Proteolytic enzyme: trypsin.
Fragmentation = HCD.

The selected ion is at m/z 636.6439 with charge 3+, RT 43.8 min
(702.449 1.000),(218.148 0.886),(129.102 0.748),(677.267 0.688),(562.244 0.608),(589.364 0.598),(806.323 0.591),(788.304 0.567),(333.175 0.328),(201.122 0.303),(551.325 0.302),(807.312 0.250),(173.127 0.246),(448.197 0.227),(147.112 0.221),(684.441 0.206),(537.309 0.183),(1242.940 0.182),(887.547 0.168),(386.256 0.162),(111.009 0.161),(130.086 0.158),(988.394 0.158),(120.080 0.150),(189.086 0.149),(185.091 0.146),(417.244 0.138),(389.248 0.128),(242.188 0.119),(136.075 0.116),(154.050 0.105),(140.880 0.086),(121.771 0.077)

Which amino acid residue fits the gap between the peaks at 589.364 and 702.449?
They sit 113.085 apart, and that matches leucine or isoleucine (L/I) (residue mass 113.084).

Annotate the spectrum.
147.112 y1; 218.148 y2; 333.175 y3; 448.197 y4; 562.244 y5; 677.267 y6; 806.323 y7; 201.122 b2; 589.364 b5; 702.449 b6; 129.102 y1-H2O; 130.086 y1-NH3; 788.304 y7-H2O; 684.441 b6-H2O; 173.127 a2; 185.091 PS internal; 120.080 imm. F

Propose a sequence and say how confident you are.
LSLKFLPSSEEDNDDAK, 99%

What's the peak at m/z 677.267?
Peak at m/z 677.267, assigned y6: the last 6 residues (DNDDAK), charge 1+.

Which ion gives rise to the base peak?
That's b6 at m/z 702.449, in other words the first 6 residues (LSLKFL), charge 1+.